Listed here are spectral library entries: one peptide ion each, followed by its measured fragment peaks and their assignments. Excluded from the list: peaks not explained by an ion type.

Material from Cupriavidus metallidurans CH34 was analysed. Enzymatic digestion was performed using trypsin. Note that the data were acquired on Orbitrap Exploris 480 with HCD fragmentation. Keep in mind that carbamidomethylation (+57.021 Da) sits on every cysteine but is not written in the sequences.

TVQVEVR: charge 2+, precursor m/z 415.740
101.0709 18 imm(Q)
102.0551 6 imm(E)
112.0870 2 imm(R-NH3)
129.1126 2 imm(R)
158.0928 3 y1-NH3
173.1282 100 a2
175.1188 16 y1
183.1125 9 b2-H2O
200.1393 2 int(VQ-CO)
201.1230 13 b2
211.1077 2 int(VE-H2O)
228.1333 5 int(VQ)
229.1181 1 int(VE)
257.1600 2 y2-NH3
274.1870 22 y2
306.6766 14 y5-H2O++
329.1819 2 b3
339.1651 2 int(QVE-H2O)
357.1766 3 int(QVE)
385.2181 2 y3-H2O
386.2047 2 y3-NH3
403.2301 11 y3
502.2985 18 y4
612.3450 12 y5-H2O
613.3317 12 y5-NH3
630.3561 57 y5
729.4249 3 y6
Estimated confidence: 99%

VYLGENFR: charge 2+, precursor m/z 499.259
112.0870 8 imm(R-NH3)
120.0805 96 imm(F)
136.0754 100 imm(Y)
158.0927 7 y1-NH3
175.1186 48 y1
235.1436 61 a2
263.1391 18 b2
305.1608 4 y2-NH3
322.1884 5 y2
368.1930 11 y6++
436.2330 16 y3
605.2644 4 y5-NH3
622.2928 57 y5
718.3459 4 y6-NH3
735.3775 80 y6
898.4373 20 y7
Estimated confidence: 99%